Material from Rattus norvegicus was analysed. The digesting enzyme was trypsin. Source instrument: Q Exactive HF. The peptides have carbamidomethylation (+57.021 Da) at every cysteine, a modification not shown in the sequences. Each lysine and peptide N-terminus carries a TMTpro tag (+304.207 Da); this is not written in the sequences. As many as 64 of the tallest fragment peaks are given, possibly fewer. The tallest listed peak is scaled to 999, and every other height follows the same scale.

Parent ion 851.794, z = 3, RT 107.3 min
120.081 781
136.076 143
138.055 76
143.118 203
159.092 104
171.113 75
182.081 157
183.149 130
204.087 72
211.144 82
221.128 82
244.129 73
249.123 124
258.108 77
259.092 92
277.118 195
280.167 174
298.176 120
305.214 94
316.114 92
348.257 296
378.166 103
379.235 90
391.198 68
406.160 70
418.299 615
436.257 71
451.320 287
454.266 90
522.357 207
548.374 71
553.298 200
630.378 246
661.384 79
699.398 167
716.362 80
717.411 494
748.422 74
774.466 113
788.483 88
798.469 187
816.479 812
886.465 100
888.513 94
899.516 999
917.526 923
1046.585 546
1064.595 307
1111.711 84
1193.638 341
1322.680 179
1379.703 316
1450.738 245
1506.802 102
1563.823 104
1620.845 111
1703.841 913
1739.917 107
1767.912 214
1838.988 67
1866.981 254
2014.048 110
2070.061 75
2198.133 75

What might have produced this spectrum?
LPDSVTFEEGALIEPLSVGIY
Assignment confidence: very strong
Lower-ranked matches: -

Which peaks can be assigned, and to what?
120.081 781 imm F
136.076 143 imm Y
138.055 76 ?
143.118 203 internal GI-CO
159.092 104 ?
171.113 75 internal GI
182.081 157 y1
183.149 130 internal PL-CO
204.087 72 ?
211.144 82 internal PL
221.128 82 internal TF-CO
244.129 73 internal SVG
249.123 124 internal TF
258.108 77 internal EGA
259.092 92 internal EE
277.118 195 internal FE
280.167 174 internal PLS-H2O
298.176 120 internal PLS
305.214 94 tag ion
316.114 92 internal EEG
348.257 296 ?
378.166 103 internal TFE
379.235 90 ?
391.198 68 ?
406.160 70 internal FEE
418.299 615 b1
436.257 71 ?
451.320 287 ?
454.266 90 internal PLSVG
522.357 207 ?
548.374 71 ?
553.298 200 ?
630.378 246 b3
661.384 79 ?
699.398 167 b4-H2O
716.362 80 ?
717.411 494 b4
748.422 74 y7
774.466 113 ?
788.483 88 a5
798.469 187 b5-H2O
816.479 812 b5
886.465 100 ?
888.513 94 ?
899.516 999 b6-H2O
917.526 923 b6
1046.585 546 b7-H2O
1064.595 307 b7
1111.711 84 ?
1193.638 341 b8
1322.680 179 b9
1379.703 316 b10
1450.738 245 b11
1506.802 102 ?
1563.823 104 b12
1620.845 111 ?
1703.841 913 ?
1739.917 107 ?
1767.912 214 ?
1838.988 67 ?
1866.981 254 ?
2014.048 110 ?
2070.061 75 ?
2198.133 75 ?

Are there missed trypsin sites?
No missed cleavages.